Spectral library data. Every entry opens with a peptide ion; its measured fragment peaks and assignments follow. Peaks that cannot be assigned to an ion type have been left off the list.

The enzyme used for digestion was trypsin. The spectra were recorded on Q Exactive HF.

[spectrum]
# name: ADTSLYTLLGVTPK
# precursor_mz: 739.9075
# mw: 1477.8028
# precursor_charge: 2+
    129.10: 0.28 = y1-H2O
    130.09: 0.14 = y1-NH3
    136.08: 0.17 = immonium Y
    147.11: 0.20 = y1
    159.08: 0.10 = a2
    171.08: 0.17 = int(TS-H2O)
    173.13: 0.09 = int(SL-CO)
    187.07: 0.27 = b2
    189.09: 0.10 = int(TS)
    201.12: 0.18 = int(SL)
    215.14: 0.10 = int(TL)
    226.15: 0.12 = y2-H2O
    244.16: 0.86 = y2
    270.11: 0.09 = b3-H2O
    284.16: 0.24 = int(TSL-H2O)
    288.12: 0.17 = b3
    302.17: 0.08 = int(TSL)
    345.21: 0.75 = y3
    357.14: 0.32 = b4-H2O
    378.20: 0.11 = int(LYT)
    460.24: 0.11 = a5
    470.22: 0.18 = b5-H2O
    488.23: 0.11 = b5
    501.30: 0.44 = y5
    614.39: 0.38 = y6
    727.46: 0.26 = y7
    734.34: 0.09 = b7-H2O
    828.52: 0.58 = y8
    973.55: 0.14 = y9-H2O
    991.57: 1.00 = y9
    1104.66: 0.16 = y10
    1191.69: 0.17 = y11
Assignment confidence: high

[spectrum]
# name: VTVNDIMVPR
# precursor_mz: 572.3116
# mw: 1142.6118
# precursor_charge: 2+
    158.09: 0.19 = y1-NH3
    173.13: 0.67 = a2
    175.12: 0.61 = y1
    183.11: 0.42 = b2-H2O
    201.12: 0.52 = b2
    255.14: 0.23 = y2-NH3
    272.17: 0.45 = y2
    282.18: 0.17 = b3-H2O
    329.14: 0.12 = int(VND)
    343.16: 0.15 = int(NDI)
    371.24: 0.20 = y3
    397.21: 0.11 = b4-NH3
    502.28: 0.60 = y4
    615.36: 0.65 = y5
    730.39: 0.41 = y6
    844.43: 1.00 = y7
    943.50: 0.51 = y8
    1044.55: 0.22 = y9
Assignment confidence: high

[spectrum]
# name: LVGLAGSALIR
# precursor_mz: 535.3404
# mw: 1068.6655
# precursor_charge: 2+
    175.12: 0.19 = y1
    185.16: 0.68 = a2
    213.16: 0.25 = b2
    242.15: 0.06 = int(GLA)
    270.18: 0.30 = b3
    271.18: 0.06 = y2-NH3
    472.32: 0.04 = y4
    559.35: 0.04 = y5
    616.38: 0.39 = y6
    687.41: 0.58 = y7
    800.49: 0.09 = y8
    857.52: 1.00 = y9
    956.57: 0.06 = y10
Assignment confidence: high

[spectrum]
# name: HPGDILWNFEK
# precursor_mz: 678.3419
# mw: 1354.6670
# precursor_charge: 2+
    102.05: 0.11 = immonium E
    110.07: 1.00 = immonium H
    120.08: 0.46 = immonium F
    129.10: 0.44 = y1-H2O
    130.09: 0.19 = y1-NH3
    147.11: 0.26 = y1
    155.08: 0.18 = int(PG)
    159.09: 0.27 = immonium W
    227.17: 0.09 = int(IL)
    235.12: 0.68 = b2
    258.14: 0.17 = y2-H2O
    270.11: 0.21 = int(PGD)
    274.13: 0.13 = b3-H2O
    276.15: 0.11 = y2
    301.13: 0.09 = int(WN)
    383.19: 0.08 = int(PGDI)
    423.22: 0.13 = y3
    496.28: 0.09 = int(PGDIL)
    520.24: 0.08 = y4-NH3
    537.26: 0.15 = y4
    609.81: 0.13 = y10++
    615.32: 0.16 = b6-H2O
    633.34: 0.28 = b6
    669.33: 0.38 = precursor-H2O++
    915.44: 0.16 = b8-H2O
    933.45: 0.08 = b8
    1121.55: 0.15 = y9
    1218.61: 0.22 = y10
Assignment confidence: high

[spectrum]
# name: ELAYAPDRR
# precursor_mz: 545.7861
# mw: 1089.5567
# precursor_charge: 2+
    102.06: 0.10 = a1
    112.09: 0.16 = immonium R-NH3
    136.08: 0.59 = immonium Y
    158.09: 0.08 = y1-NH3
    169.10: 0.10 = int(AP)
    175.12: 1.00 = y1
    207.11: 0.17 = int(AY-CO)
    213.09: 0.07 = int(PD)
    215.14: 0.85 = a2
    225.12: 0.13 = b2-H2O
    235.11: 0.15 = int(AY)
    243.13: 0.38 = b2
    296.16: 0.10 = b3-H2O
    313.21: 0.16 = y2-H2O
    314.17: 0.22 = b3
    331.22: 0.70 = y2
    389.20: 0.12 = y6++
    424.72: 0.19 = y7++
    459.22: 0.10 = b4-H2O
    481.26: 0.31 = y8++
    525.29: 0.14 = y4-H2O
    526.27: 0.41 = y4-NH3
    536.78: 0.48 = precursor-H2O++
    543.30: 0.14 = y4
    597.31: 0.23 = y5-NH3
    614.33: 0.08 = y5
    760.37: 0.21 = y6-NH3
    777.39: 0.08 = y6
    830.42: 0.10 = y7-H2O
    831.41: 0.19 = y7-NH3
    848.43: 0.08 = y7
Assignment confidence: high